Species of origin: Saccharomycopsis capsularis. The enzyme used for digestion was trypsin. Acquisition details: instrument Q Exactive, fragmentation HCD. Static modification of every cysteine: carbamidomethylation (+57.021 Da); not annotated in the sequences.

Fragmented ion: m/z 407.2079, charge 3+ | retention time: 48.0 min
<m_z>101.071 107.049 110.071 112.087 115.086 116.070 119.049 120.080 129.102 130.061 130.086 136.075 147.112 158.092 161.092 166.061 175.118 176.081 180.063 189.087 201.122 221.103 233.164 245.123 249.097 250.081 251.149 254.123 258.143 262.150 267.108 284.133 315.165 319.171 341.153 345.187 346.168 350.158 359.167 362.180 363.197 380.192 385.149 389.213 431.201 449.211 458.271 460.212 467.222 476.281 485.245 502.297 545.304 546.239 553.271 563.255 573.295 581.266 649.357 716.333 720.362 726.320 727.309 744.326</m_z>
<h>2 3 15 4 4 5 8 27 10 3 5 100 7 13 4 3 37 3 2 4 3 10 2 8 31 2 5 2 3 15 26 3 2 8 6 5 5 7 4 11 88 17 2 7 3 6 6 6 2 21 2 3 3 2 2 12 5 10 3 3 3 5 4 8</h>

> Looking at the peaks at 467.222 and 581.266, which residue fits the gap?
The spacing comes out at 114.044. That corresponds to asparagine (N), residue mass 114.043.

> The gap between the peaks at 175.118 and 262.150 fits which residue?
Between the peaks lies a gap of 87.032, matching serine (S), for which the residue mass is 87.032.

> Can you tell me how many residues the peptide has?
10 residues.

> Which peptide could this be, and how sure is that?
  EHLSNYLTSR: confident, 99%

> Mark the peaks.
110.07,Imm-H
112.09,Imm-R-17
136.08,Imm-Y
158.09,y1-17
161.09,int. TS-28
175.12,y1
189.09,int. TS
201.12,int. LS
245.12,y2-17
249.10,b2-18
251.15,int. HL
262.15,y2
267.11,b2
315.17,int. LSN
345.19,y3-18
346.17,y3-17
362.18,b3-18
363.20,y3
380.19,b3
449.21,b4-18
458.27,y4-18
467.22,b4
476.28,y4
553.27,a5
563.26,b5-18
581.27,b5
716.33,a6
726.32,b6-18
744.33,b6

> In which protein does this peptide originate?
Nucleolar protein 58 (DASC09_049470, A0AAV5QSQ8, Saccharomycopsis crataegensis), residues 270 to 279.

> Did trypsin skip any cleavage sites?
Missed sites: 0.

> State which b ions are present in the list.
b2, b3, b4, b5 and b6.